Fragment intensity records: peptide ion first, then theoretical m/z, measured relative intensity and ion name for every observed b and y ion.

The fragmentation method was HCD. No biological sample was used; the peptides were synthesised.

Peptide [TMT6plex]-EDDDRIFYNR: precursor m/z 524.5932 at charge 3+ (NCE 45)
175.119 = 980 [y1]
289.162 = 200 [y2]
359.213 = 330 [b1]
430.701 = 540 [b5(2+)]
434.743 = 430 [y6(2+)]
452.225 = 470 [y3]
474.240 = 730 [b2]
487.243 = 90 [b6(2+)]
492.257 = 390 [y7(2+)]
549.770 = 80 [y8(2+)]
560.777 = 70 [b7(2+)]
589.267 = 900 [b3]
599.294 = 1000 [y4]
607.283 = 60 [y9(2+)]
642.309 = 10 [b8(2+)]
699.330 = 40 [b9(2+)]
704.294 = 550 [b4]
712.378 = 590 [y5]

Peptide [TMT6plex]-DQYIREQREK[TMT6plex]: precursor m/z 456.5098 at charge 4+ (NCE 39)
253.163 = 40 [y2(2+)]
345.197 = 1000 [b1]
376.276 = 410 [y1]
395.243 = 730 [y4(2+)]
440.240 = 70 [b8(3+)]
450.928 = 40 [y8(3+)]
453.256 = 200 [b5(2+)]
459.764 = 180 [y5(2+)]
473.256 = 650 [b2]
493.614 = 500 [y9(3+)]
505.318 = 190 [y2]
517.777 = 190 [b6(2+)]
581.806 = 90 [b7(2+)]
636.319 = 240 [b3]
749.403 = 50 [b4]

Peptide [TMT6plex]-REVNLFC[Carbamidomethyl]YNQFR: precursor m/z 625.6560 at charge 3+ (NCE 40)
175.119 = 590 [y1]
193.639 = 120 [b1(2+)]
258.161 = 340 [b2(2+)]
307.695 = 80 [b3(2+)]
322.187 = 160 [y2]
364.716 = 820 [b4(2+)]
386.271 = 100 [b1]
421.258 = 380 [b5(2+)]
450.246 = 150 [y3]
494.793 = 400 [b6(2+)]
515.314 = 90 [b2]
564.289 = 390 [y4]
574.808 = 420 [b7(2+)]
614.382 = 100 [b3]
656.339 = 80 [b8(2+)]
713.361 = 140 [b9(2+)]
727.352 = 560 [y5]
777.390 = 20 [b10(2+)]
841.509 = 210 [b5]
850.924 = 60 [b11(2+)]
887.383 = 1000 [y6]
988.578 = 130 [b6]
1034.451 = 490 [y7]
1147.535 = 100 [y8]
1261.578 = 90 [y9]
1360.647 = 60 [y10]
1425.715 = 20 [b9]
1489.689 = 30 [y11]

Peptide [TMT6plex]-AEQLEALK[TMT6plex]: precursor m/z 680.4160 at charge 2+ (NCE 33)
301.207 = 400 [b1]
376.276 = 625 [y1]
430.250 = 594 [b2]
489.360 = 262 [y2]
558.308 = 456 [b3]
560.397 = 456 [y3]
671.393 = 1000 [b4]
689.440 = 450 [y4]
800.435 = 500 [b5]
802.524 = 231 [y5]
871.472 = 325 [b6]
930.582 = 250 [y6]
984.556 = 219 [b7]
1059.625 = 219 [y7]

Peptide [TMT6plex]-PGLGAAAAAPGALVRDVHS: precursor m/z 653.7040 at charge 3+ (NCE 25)
243.109 = 156 [y2]
342.177 = 222 [y3]
525.788 = 1000 [y10(2+)]
561.307 = 156 [y11(2+)]
596.825 = 44 [y12(2+)]
613.305 = 44 [y5]
625.387 = 89 [b5]
632.344 = 22 [y13(2+)]
696.424 = 156 [b6]
712.374 = 44 [y6]
767.461 = 156 [b7]
809.467 = 289 [b16(2+)]
825.458 = 44 [y7]
838.498 = 156 [b8]
859.002 = 222 [b17(2+)]
909.536 = 311 [b9]
953.516 = 44 [y9]
1050.569 = 378 [y10]
1121.606 = 22 [y11]

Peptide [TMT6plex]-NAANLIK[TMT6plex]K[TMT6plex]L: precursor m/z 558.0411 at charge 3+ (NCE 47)
132.102 = 30 [y1]
344.213 = 1000 [b1]
415.250 = 700 [b2]
423.812 = 60 [y3(2+)]
480.355 = 60 [y4(2+)]
486.287 = 480 [b3]
489.360 = 420 [y2]
536.897 = 40 [y5(2+)]
592.382 = 80 [b7(2+)]
593.918 = 50 [y6(2+)]
600.330 = 950 [b4]
629.437 = 70 [y7(2+)]
664.955 = 40 [y8(2+)]
713.414 = 530 [b5]
826.498 = 230 [b6]
846.618 = 110 [y3]
959.702 = 60 [y4]
1072.786 = 20 [y5]
1183.756 = 10 [b7]
1186.829 = 30 [y6]

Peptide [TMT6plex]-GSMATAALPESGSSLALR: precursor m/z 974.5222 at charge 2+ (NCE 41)
175.119 = 800 [y1]
287.192 = 230 [b1]
288.203 = 90 [y2]
359.240 = 90 [y3]
374.224 = 510 [b2]
505.264 = 420 [b3]
559.356 = 50 [y5]
576.301 = 480 [b4]
646.388 = 40 [y6]
677.349 = 590 [b5]
703.410 = 100 [y7]
748.386 = 750 [b6]
790.442 = 330 [y8]
819.423 = 1000 [b7]
919.484 = 60 [y9]
932.507 = 430 [b8]
1016.537 = 430 [y10]
1129.621 = 120 [y11]
1200.658 = 140 [y12]
1245.635 = 40 [b11]
1271.695 = 120 [y13]
1372.743 = 90 [y14]
1443.780 = 60 [y15]
1574.821 = 40 [y16]

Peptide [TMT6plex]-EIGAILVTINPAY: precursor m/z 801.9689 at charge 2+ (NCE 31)
182.081 = 30 [y1]
253.118 = 110 [y2]
350.171 = 1000 [y3]
359.213 = 40 [b1]
464.214 = 230 [y4]
472.297 = 60 [b2]
529.318 = 30 [b3]
600.355 = 160 [b4]
678.346 = 20 [y6]
713.440 = 640 [b5]
826.524 = 590 [b6]
925.592 = 580 [b7]
1026.640 = 270 [b8]
1139.724 = 40 [b9]
1253.767 = 250 [b10]

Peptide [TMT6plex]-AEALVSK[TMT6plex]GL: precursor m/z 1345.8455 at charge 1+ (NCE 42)
301.207 = 220 [b1]
430.250 = 870 [b2]
501.287 = 1000 [b3]
546.381 = 90 [y3]
614.371 = 570 [b4]
633.413 = 130 [y4]
713.440 = 150 [b5]
732.482 = 60 [y5]
800.472 = 40 [b6]
845.566 = 20 [y6]
916.603 = 20 [y7]
1214.751 = 10 [b8]

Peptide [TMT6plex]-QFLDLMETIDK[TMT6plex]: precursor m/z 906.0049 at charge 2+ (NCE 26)
358.229 = 350 [b1]
376.276 = 1000 [y1]
491.303 = 170 [y2]
505.297 = 240 [b2]
604.387 = 60 [y3]
618.381 = 170 [b3]
705.434 = 230 [y4]
733.408 = 440 [b4]
834.477 = 120 [y5]
846.492 = 120 [b5]
965.518 = 90 [y6]
977.533 = 100 [b6]
1078.602 = 250 [y7]
1106.575 = 70 [b7]
1193.629 = 80 [y8]
1306.713 = 50 [y9]
1435.734 = 120 [b10]
1453.781 = 70 [y10]

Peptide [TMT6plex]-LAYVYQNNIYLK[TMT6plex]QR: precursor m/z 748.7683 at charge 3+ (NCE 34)
175.119 = 500 [y1]
303.178 = 125 [y2]
343.254 = 875 [b1]
414.291 = 500 [b2]
468.795 = 125 [y5(2+)]
577.355 = 625 [b3]
582.359 = 375 [y7(2+)]
639.380 = 125 [y8(2+)]
676.423 = 1000 [b4]
773.519 = 125 [y4]
784.941 = 250 [y10(2+)]
834.475 = 125 [y11(2+)]
839.486 = 625 [b5]
916.007 = 250 [y12(2+)]
936.583 = 375 [y5]
951.525 = 500 [y13(2+)]
967.545 = 125 [b6]
1035.593 = 250 [b13(2+)]

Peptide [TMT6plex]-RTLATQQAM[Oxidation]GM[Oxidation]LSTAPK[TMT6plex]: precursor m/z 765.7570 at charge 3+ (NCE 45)
237.168 = 50 [y2(2+)]
244.163 = 20 [b2(2+)]
300.705 = 10 [b3(2+)]
336.224 = 10 [b4(2+)]
376.276 = 280 [y1]
386.271 = 60 [b1]
386.748 = 30 [b5(2+)]
450.777 = 150 [b6(2+)]
473.328 = 1000 [y2]
487.319 = 10 [b2]
514.806 = 410 [b7(2+)]
544.366 = 170 [y3]
550.325 = 240 [b8(2+)]
623.842 = 70 [b9(2+)]
645.413 = 100 [y4]
652.353 = 60 [b10(2+)]
671.440 = 40 [b4]
732.445 = 140 [y5]
772.488 = 60 [b5]
845.529 = 50 [y6]
900.546 = 140 [b6]
1028.605 = 80 [b7]
1099.642 = 50 [b8]

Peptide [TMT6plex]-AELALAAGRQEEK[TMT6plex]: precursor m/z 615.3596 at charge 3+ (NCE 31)
301.207 = 241 [b1]
376.276 = 414 [y1]
430.250 = 414 [b2]
459.764 = 103 [y5(2+)]
505.318 = 724 [y2]
541.830 = 896 [b9(2+)]
543.334 = 138 [b3]
559.312 = 103 [y8(2+)]
605.859 = 103 [b10(2+)]
614.371 = 828 [b4]
634.361 = 552 [y3]
651.372 = 483 [y10(2+)]
670.380 = 931 [b11(2+)]
707.914 = 793 [y11(2+)]
727.455 = 655 [b5]
734.901 = 1000 [b12(2+)]
762.419 = 689 [y4]
772.436 = 759 [y12(2+)]
798.492 = 517 [b6]
869.529 = 276 [b7]
926.551 = 138 [b8]

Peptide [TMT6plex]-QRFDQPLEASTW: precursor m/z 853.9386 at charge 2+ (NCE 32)
205.097 = 230 [y1]
306.145 = 220 [y2]
501.272 = 110 [b6(2+)]
514.330 = 50 [b2]
557.814 = 220 [b7(2+)]
622.335 = 1000 [b8(2+)]
657.854 = 430 [b9(2+)]
701.370 = 450 [b10(2+)]
751.894 = 280 [b11(2+)]
776.425 = 650 [b4]
803.393 = 40 [y7]
904.484 = 260 [b5]
1114.621 = 150 [b7]
1243.663 = 300 [b8]
1314.700 = 120 [b9]
1401.732 = 110 [b10]
1502.780 = 60 [b11]